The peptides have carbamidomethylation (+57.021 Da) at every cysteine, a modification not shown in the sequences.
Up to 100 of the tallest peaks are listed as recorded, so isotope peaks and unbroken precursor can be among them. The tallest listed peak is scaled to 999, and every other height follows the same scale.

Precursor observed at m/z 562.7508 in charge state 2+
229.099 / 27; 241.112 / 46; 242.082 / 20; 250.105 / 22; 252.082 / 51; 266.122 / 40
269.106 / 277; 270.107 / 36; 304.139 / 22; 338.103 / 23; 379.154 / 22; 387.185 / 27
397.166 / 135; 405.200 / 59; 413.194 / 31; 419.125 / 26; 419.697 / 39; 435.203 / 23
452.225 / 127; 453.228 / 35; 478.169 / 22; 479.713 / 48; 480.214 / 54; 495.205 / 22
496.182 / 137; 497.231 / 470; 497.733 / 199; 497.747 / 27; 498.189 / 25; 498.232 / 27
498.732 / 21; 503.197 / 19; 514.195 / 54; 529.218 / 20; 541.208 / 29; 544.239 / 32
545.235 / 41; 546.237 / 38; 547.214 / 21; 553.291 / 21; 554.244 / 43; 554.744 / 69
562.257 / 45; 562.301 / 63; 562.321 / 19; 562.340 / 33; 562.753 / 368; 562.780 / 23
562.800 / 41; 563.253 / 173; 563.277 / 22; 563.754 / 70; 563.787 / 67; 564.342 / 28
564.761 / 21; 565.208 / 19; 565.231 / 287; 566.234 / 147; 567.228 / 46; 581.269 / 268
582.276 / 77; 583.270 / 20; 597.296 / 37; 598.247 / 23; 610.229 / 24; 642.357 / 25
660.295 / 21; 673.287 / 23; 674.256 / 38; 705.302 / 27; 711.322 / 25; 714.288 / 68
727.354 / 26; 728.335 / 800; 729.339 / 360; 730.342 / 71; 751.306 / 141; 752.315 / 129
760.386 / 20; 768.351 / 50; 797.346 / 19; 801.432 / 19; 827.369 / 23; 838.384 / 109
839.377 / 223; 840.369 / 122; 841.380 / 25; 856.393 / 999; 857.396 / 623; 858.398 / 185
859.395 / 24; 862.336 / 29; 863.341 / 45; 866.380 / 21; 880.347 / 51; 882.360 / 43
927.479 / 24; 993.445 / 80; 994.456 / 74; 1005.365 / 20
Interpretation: MHQFEYGGR (prob. 99%)
Modifications: none; Molecular formula: C49H69N15O14S; Theoretical neutral mass: 1123.4869 Da; Precursor mass error: +0.1 ppm; Measured neutral mass: 1123.487 Da
Annotated peaks:
| m/z | ion |
|---|---|
| 241.11 | a2+ |
| 266.12 | int HQ |
| 269.11 | b2+ |
| 270.11 | b2+ isotope |
| 379.15 | b3-H2O+ |
| 397.17 | b3+ |
| 413.19 | int HQF |
| 419.70 | y7-H2O++ |
| 435.20 | y4-NH3+ |
| 452.23 | y4+ |
| 453.23 | y4+ isotope |
| 497.23 | y8++ |
| 497.73 | y8++ isotope |
| 498.23 | y8++ 2nd isotope |
| 498.73 | y8++ 3rd isotope |
| 544.24 | b4+ |
| 554.24 | precursor-NH3++ |
| 562.75 | precursor++ |
| 563.25 | precursor++ isotope |
| 563.75 | precursor++ 2nd isotope |
| 581.27 | y5+ |
| 582.28 | y5+ isotope |
| 673.29 | b5+ |
| 728.34 | y6+ |
| 729.34 | y6+ isotope |
| 730.34 | y6+ 2nd isotope |
| 838.38 | y7-H2O+ |
| 839.38 | y7-NH3+ |
| 856.39 | y7+ |
| 857.40 | y7+ isotope |
| 858.40 | y7+ 2nd isotope |
| 859.40 | y7+ 3rd isotope |
| 993.45 | y8+ |
| 994.46 | y8+ isotope |

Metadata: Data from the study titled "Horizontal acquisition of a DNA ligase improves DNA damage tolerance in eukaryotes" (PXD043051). The biological source of the sample is Adineta vaga. Conditions of this sample: material: whole animal soluble protein extract. Cleaved with trypsin. The instrument used was timsTOF Pro.